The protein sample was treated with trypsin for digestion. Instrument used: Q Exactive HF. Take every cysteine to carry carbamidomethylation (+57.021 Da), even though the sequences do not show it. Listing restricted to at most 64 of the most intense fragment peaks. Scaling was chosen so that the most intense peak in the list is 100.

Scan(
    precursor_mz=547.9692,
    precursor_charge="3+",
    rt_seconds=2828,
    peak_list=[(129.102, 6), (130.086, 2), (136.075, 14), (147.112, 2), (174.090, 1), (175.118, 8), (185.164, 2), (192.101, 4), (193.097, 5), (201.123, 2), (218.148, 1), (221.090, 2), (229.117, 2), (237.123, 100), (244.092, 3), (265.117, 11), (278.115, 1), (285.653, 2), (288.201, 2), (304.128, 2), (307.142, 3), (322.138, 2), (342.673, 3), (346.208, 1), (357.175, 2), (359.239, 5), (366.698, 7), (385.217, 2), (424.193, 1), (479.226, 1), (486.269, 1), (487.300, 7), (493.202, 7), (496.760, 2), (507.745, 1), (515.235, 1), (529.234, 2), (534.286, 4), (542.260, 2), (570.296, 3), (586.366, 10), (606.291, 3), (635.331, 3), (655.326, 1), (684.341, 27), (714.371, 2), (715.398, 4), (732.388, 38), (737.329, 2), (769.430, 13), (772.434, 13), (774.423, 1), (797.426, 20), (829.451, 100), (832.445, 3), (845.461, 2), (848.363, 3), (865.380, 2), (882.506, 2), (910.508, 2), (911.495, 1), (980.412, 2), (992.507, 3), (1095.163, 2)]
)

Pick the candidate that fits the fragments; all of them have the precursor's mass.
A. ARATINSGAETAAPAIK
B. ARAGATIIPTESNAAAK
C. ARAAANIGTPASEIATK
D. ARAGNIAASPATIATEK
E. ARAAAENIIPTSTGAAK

(E)
Compare the matched b and y ions: 1 for A, 2 for B, 1 for C, 1 for D and 14 for E.

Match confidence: high, 99%
Assigned peaks:
147.112,y1
218.148,y2
346.208,y4
534.286,y6
635.331,y7
732.388,y8
366.698,y8++
845.461,y9
570.296,b6
285.653,b6++
684.341,b7
342.673,b7++
797.426,b8
910.508,b9
129.102,y1-H2O
130.086,y1-NH3
201.123,y2-NH3
714.371,y8-H2O
769.430,a8
357.175,int ENI
Apparently also in the isolation window: TYGGEVQAIR (2+, m/z 547.29): y1 175.118, b2 265.117, y2 288.201, b3 322.138, y3 359.239, y4 487.300, y5 586.366, y7 772.434, y8 829.451, y9 992.507